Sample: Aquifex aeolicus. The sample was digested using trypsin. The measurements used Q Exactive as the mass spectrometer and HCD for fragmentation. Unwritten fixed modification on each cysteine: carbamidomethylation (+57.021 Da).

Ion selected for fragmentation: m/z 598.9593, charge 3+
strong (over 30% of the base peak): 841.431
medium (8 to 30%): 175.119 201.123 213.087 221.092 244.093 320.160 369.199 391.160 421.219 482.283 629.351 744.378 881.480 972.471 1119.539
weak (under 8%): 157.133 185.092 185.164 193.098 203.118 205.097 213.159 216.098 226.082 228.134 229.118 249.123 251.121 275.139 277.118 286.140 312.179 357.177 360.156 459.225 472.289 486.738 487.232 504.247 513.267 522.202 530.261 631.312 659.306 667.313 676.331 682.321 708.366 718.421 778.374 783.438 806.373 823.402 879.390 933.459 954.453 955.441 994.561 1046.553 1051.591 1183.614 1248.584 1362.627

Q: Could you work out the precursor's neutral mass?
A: Computed: 1793.856 Da. Method: (m/z − 1.00728) × 3.

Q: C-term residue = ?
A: R, arginine.

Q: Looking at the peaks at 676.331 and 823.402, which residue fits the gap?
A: Peak-to-peak difference 147.071; matches phenylalanine (F), residue mass 147.068.

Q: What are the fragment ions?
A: y1 +R 175.119 | y2 +H 312.179 | y3 +G 369.199 | y4 +L 482.283 | y5 +F 629.351 | y6 +D 744.378 | y7 +P 841.431 | y7²⁺ 421.219 | y8 +M 972.471 | y8²⁺ 486.738 | y9 +F 1119.539 | y10 +E 1248.584 | y11 +N 1362.627 | b2 +YG 221.092 | b3 +V 320.160 | b6 +LNE 676.331 | b7 +F 823.402 | y8-NH3 955.441 | b5-NH3 530.261 | b6-NH3 659.306 | b7-NH3 806.373 | a2 193.098 | int(PD-CO) 185.092 | int(VL-CO) 185.164 | int(PD) 213.087 | int(VL) 213.159 | int(NE-CO) 216.098 | int(NE-H2O) 226.082 | int(LN) 228.134 | int(NE) 244.093 | int(EF-CO) 249.123 | int(EF) 277.118 | int(LNE) 357.177 | int(PDF) 360.156 | int(NEF) 391.160 | int(LNEF) 504.247 | int(NEFM) 522.202

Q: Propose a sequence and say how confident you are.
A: YGVLNEFMPDFLGHR - confident, 99%

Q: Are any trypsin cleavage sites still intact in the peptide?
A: There are none.

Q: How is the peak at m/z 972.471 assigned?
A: m/z 972.471 represents y8, namely the last 8 residues (MPDFLGHR), charge 1+.

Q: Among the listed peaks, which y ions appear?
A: y1, y2, y3, y4, y5, y6, y7, y8, y9, y10 and y11.